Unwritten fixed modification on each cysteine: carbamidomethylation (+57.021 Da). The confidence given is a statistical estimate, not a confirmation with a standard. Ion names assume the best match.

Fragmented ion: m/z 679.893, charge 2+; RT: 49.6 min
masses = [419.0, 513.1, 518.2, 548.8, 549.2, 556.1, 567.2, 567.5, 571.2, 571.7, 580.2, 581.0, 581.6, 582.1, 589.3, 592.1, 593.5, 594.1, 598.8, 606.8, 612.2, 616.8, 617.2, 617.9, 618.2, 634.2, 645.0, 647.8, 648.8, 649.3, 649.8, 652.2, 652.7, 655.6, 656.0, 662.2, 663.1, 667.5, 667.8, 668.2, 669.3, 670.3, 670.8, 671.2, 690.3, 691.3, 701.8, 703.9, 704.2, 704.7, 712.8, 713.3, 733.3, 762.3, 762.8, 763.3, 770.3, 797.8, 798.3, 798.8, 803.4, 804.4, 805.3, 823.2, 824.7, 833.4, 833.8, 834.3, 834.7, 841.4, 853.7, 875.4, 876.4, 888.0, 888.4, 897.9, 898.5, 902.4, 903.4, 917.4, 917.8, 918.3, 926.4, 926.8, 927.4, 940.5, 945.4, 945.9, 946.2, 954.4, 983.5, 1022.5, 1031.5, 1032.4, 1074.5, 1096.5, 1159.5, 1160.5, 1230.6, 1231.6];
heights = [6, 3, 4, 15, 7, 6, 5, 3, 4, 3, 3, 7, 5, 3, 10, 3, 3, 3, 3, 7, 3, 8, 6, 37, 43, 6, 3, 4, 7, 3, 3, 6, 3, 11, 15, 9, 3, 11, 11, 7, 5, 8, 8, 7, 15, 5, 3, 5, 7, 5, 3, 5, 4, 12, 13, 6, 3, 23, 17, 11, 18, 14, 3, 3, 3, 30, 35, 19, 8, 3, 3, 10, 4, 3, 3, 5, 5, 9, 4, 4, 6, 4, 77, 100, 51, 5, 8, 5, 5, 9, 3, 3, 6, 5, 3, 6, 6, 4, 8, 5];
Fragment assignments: 419.0 y3, 518.2 y4, 589.3 y5, 690.3 y6, 803.4 y7, 902.4 y8, 1031.5 y9, 1159.5 y10, 1230.6 y11, 556.1 b5, 770.3 b7, 841.4 b8, 940.5 b9, 1096.5 b10, 548.8 b10(2+), 691.3 y6+i, 903.4 y8+i, 1032.4 y9+i, 1160.5 y10+i, 1231.6 y11+i
First choice: KAQEVLTAVRPF (highly likely)
Modified residues: none; Molecular formula: C62H103N17O17; Explained intensity: 15%; Neutral mass: 1357.771 Da; Specificity: one end was not made by the enzyme; Residues whose order the peaks leave open: P11-F12

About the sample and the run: The sample was taken from Rhizobium cf. leguminosarum. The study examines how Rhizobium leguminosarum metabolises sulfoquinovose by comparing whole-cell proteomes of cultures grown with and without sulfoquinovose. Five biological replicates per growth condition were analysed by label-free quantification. Experimental condition: material: whole cell lysate; treatment: sulfoquinovose. Peptides were produced with trypsin as the protease. Spectra were acquired by CID fragmentation; the instrument was LTQ Orbitrap Elite. Fragment tolerance: 0.5 m/z.